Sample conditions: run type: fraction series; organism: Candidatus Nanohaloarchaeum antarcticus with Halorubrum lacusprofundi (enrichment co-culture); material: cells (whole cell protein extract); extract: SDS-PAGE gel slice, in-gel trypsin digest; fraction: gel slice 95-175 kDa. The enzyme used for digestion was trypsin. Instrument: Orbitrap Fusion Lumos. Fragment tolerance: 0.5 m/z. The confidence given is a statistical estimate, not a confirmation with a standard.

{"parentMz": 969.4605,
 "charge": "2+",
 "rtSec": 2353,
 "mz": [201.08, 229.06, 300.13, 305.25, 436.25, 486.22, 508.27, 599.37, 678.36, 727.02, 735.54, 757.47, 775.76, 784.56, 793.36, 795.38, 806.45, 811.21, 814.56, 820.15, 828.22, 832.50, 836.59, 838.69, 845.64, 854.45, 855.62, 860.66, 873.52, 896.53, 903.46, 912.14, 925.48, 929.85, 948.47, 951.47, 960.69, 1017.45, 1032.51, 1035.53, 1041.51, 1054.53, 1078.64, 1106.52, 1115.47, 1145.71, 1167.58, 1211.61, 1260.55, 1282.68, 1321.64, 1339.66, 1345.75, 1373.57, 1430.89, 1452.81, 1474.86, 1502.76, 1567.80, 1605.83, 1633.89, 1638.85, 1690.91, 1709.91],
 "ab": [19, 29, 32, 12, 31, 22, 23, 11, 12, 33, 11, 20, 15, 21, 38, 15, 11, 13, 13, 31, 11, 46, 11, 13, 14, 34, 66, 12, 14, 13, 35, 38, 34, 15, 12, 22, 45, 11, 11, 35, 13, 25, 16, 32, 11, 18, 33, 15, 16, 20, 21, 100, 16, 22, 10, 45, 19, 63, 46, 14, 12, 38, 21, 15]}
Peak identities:
mz,ion
201.08,a2
229.06,b2
300.13,b3
305.25,y3
436.25,y4
486.22,b5
599.37,b6
678.36,y6
727.02,y14²⁺
735.54,y7
784.56,y15²⁺
793.36,b8
820.15,y16²⁺
832.50,y8
855.62,y17²⁺
903.46,y9
912.14,y18²⁺
960.69,p-H2O²⁺
1017.45,b10-H2O
1032.51,y10
1035.53,b10
1106.52,b11
1145.71,y11
1260.55,b13
1282.68,y12
1321.64,y13-H2O
1339.66,y13
1373.57,b14
1452.81,y14
1502.76,b15
1567.80,y15
1633.89,b16
1638.85,y16
1690.91,b17
1709.91,y17
What it could be:
1) DLAADLGDLEAPGLEMGTK, carrying a sodium ion in place of a proton (+21.982 Da) at an undetermined site - 90%